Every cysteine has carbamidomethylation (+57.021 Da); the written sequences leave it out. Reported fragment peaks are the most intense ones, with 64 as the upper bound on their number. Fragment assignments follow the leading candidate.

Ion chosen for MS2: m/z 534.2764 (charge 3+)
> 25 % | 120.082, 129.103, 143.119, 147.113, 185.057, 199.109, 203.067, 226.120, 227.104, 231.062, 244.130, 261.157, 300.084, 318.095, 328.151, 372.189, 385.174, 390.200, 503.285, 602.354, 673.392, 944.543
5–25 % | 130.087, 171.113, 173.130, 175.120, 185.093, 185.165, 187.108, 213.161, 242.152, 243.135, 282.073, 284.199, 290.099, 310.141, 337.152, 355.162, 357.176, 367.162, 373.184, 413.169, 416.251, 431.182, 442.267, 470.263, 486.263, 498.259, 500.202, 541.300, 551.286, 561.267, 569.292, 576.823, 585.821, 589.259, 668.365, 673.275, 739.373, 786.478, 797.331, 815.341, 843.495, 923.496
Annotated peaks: 147.113 = y1, 261.157 = y2, 390.200 = y3, 503.285 = y4, 602.354 = y5, 673.392 = y6, 786.478 = y7, 843.495 = y8, 944.543 = y9, 585.821 = y11++, 231.062 = b2, 318.095 = b3, 431.182 = b4, 815.341 = b8, 129.103 = y1-H2O, 130.087 = y1-NH3, 244.130 = y2-NH3, 372.189 = y3-H2O, 486.263 = y4-NH3, 576.823 = y11-H2O++, 300.084 = b3-H2O, 413.169 = b4-H2O, 797.331 = b8-H2O, 203.067 = a2, 290.099 = a3, 143.119 = int GI-CO, 171.113 = int GI, 185.165 = int VI-CO, 199.109 = int PE-CO, 213.161 = int VI, 227.104 = int PE, 242.152 = int GIA, 243.135 = int IE, 284.199 = int IAV, 310.141 = int PET-H2O, 328.151 = int PET, 357.176 = int IEN, 385.174 = int PETG, 498.259 = int PETGI, 569.292 = int PETGIA
Leading candidate: DDSIPETGIAVIENK
Match confidence: 99%
Mods: none | Observed mass: 1599.807 Da | Residues whose order the peaks leave open: P5-E6

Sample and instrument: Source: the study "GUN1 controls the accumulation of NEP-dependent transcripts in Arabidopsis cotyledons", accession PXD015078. Sample: Arabidopsis thaliana. Soluble proteins from ground 6 DAS seedlings in HEPES buffer, short SDS-PAGE, in-gel trypsin digestion; nanoLC on a 40 cm C18 column, 60 min gradient, Q Exactive HF DDA (top 30). The sample: strain: Col-0; genotype: wild type; material: seedlings (cotyledons); treatment: lincomycin; time: 6 days after sowing; extract: soluble protein fraction. The digest was prepared with trypsin.